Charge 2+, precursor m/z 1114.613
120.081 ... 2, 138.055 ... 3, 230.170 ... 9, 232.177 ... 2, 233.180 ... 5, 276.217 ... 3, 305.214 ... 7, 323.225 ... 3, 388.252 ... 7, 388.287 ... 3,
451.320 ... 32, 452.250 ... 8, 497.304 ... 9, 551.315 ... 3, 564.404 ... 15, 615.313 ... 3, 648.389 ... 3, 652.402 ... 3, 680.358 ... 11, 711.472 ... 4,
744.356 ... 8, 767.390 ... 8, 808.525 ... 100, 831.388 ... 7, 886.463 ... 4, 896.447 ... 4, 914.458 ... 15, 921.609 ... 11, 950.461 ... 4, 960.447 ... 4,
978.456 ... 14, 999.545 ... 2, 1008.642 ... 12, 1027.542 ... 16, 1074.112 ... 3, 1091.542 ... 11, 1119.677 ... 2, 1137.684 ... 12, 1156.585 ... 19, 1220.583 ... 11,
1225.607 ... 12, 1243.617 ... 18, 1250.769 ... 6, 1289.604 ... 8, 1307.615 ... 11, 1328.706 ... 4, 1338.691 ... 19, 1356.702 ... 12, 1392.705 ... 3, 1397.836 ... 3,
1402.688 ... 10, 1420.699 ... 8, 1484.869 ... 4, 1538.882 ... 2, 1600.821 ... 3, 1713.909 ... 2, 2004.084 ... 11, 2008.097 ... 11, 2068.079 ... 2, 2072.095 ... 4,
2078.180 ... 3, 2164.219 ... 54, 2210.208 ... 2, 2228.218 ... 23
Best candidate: (tmtpro)-M(ox)YESFIESLPFLK(tmtpro) [high]
Modified residues: a TMTpro tag on the N-terminus, oxidation on M1 and a TMTpro tag on K13
Theoretical neutral mass: 2227.2096 Da
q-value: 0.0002
Taxon: Rattus norvegicus
Neutral mass: 2227.211 Da
Order not fixed by the main ion series: none
Peak labels:
- 120.081: F immonium
- 305.214: intact tag
- 451.320: y1
- 452.250: b1
- 551.315: b2-CH4SO
- 564.404: y2
- 615.313: b2
- 680.358: b3-CH4SO
- 711.472: y3
- 744.356: b3
- 767.390: b4-CH4SO
- 808.525: y4
- 831.388: b4
- 914.458: b5-CH4SO
- 921.609: y5
- 950.461: a5
- 960.447: b5-H2O
- 978.456: b5
- 1008.642: y6
- 1027.542: b6-CH4SO
- 1091.542: b6
- 1119.677: y7-H2O
- 1137.684: y7
- 1156.585: b7-CH4SO
- 1220.583: b7
- 1243.617: b8-CH4SO
- 1250.769: y8
- 1289.604: b8-H2O
- 1307.615: b8
- 1356.702: b9-CH4SO
- 1392.705: a9
- 1397.836: y9
- 1402.688: b9-H2O
- 1420.699: b9
- 1484.869: y10
- 1600.821: b11-CH4SO
- 1713.909: b12-CH4SO
- 2228.218: precursor

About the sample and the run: The specimen is from Rattus norvegicus. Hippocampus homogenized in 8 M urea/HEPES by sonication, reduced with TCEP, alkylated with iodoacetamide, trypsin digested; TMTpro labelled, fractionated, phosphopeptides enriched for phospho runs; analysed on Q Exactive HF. Sample conditions: material: hippocampus; time: aged (70 weeks old at start); tmt mix: ethanol gavage and water gavage rats; fraction: 12. The digestion used trypsin. The mass spectrometer used for acquisition was Q Exactive HF.